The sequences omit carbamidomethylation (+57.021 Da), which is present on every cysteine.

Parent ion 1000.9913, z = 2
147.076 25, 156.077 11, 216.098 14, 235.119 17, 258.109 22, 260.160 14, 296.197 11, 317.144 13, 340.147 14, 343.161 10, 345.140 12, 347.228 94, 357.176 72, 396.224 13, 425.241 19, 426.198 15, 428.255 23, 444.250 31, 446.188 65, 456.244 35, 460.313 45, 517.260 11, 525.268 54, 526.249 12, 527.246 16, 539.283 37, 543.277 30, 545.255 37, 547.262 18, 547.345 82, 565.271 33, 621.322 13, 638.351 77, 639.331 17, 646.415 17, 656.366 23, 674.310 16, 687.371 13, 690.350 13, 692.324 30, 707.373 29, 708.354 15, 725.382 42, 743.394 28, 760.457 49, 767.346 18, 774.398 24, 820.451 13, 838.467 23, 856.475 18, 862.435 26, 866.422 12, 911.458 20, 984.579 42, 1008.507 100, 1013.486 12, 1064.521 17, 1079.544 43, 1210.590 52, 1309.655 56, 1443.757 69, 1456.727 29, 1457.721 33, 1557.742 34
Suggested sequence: TSQEVFVMAPHSKDPSIQ [0.99]
Chemical formula: C87H137N23O29S
Calculated mass: 1999.9673 Da
Matched intensity: 40%
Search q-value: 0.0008
From protein: Vitellogenin (NEMVEDRAFT_v1g205229, A7S177)
Protein's organism: Nematostella vectensis
Peptide ends: one end was not made by the enzyme
Assignments: 147.08 (y1), 260.16 (y2), 444.25 (y4), 687.37 (y6), 774.40 (y7), 911.46 (y8), 1008.51 (y9), 1079.54 (y10), 1210.59 (y11), 1309.66 (y12), 1456.73 (y13), 317.14 (b3), 446.19 (b4), 545.26 (b5), 692.32 (b6), 1557.74 (b14), 527.25 (b5-18), 674.31 (b6-18), 517.26 (a5), 345.14 (internal SQE), 357.18 (internal QEV), 565.27 (internal PHSKD), 1457.72 (y13 13C)

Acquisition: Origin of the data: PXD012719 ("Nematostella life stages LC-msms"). Material from Nematostella vectensis was analysed. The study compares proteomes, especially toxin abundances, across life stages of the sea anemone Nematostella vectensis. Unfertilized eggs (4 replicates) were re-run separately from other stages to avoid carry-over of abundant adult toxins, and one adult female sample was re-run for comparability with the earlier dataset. Proteins were cut into peptides with trypsin. The spectra were recorded on Q Exactive. The software merged each recognised isotope cluster into one peak at charge 1.